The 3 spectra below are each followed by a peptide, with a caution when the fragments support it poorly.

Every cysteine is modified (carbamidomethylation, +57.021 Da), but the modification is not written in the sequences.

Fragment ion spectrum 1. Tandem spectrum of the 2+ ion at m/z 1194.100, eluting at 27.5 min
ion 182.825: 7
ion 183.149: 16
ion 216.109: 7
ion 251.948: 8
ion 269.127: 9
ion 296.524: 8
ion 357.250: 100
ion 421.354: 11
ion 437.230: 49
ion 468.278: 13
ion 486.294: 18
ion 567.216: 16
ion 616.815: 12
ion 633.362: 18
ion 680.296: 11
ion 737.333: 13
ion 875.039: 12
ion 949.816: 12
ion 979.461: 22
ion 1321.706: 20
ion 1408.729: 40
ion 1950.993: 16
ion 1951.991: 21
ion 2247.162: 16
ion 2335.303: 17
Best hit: WLHGNEELSPESYLVFEPLK (high, 90%)
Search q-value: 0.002
Fragment matches:
- 357.250: y3
- 437.230: b3
- 468.278: y4-H2O
- 486.294: y4
- 633.362: y5
- 737.333: b6
- 979.461: b8
- 1321.706: y11
- 1408.729: y12
- 1950.993: y17
- 1951.991: y17 iso1

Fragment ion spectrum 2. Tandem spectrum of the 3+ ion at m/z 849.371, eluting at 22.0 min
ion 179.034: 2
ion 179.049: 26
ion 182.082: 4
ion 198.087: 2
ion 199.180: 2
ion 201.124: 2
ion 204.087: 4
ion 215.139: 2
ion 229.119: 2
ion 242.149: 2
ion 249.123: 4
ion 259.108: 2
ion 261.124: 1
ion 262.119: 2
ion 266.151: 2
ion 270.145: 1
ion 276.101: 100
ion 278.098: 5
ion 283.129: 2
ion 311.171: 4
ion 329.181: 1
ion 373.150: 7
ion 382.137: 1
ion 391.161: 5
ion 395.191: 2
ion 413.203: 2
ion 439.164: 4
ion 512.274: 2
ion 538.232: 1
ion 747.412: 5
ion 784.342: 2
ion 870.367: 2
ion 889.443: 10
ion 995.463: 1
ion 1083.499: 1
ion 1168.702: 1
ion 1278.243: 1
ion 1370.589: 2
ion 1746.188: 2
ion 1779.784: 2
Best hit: EFNFCSSNTVHEDVLQSLYPC (high, 90%)
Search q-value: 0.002
Fragment matches:
- 179.049: y1
- 201.124: int TV
- 242.149: int LQ
- 249.123: a2
- 259.108: b2-H2O
- 261.124: int YP
- 262.119: int FN
- 276.101: y2
- 311.171: int LQS-H2O
- 329.181: int LQS
- 373.150: b3-H2O
- 382.137: int HED
- 391.161: b3
- 439.164: y3
- 538.232: b4
- 1779.784: b15

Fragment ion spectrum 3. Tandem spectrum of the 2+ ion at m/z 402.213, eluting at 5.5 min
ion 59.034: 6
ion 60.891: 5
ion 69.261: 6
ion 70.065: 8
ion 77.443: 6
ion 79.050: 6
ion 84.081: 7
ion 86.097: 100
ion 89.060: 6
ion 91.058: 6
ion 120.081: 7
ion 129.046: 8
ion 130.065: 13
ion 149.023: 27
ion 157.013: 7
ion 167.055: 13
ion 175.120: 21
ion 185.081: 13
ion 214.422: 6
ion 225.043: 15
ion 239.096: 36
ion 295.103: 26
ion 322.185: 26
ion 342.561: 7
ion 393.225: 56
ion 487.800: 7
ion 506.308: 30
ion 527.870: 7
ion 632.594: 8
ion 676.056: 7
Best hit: unassigned

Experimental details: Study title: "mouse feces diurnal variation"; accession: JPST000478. Organism(s): Mus musculus. Fecal metaproteome; shotgun LC-MS/MS on a Q Exactive. Experimental condition: material: feces. Digestion: trypsin. Measurements were performed with Q Exactive as the instrument.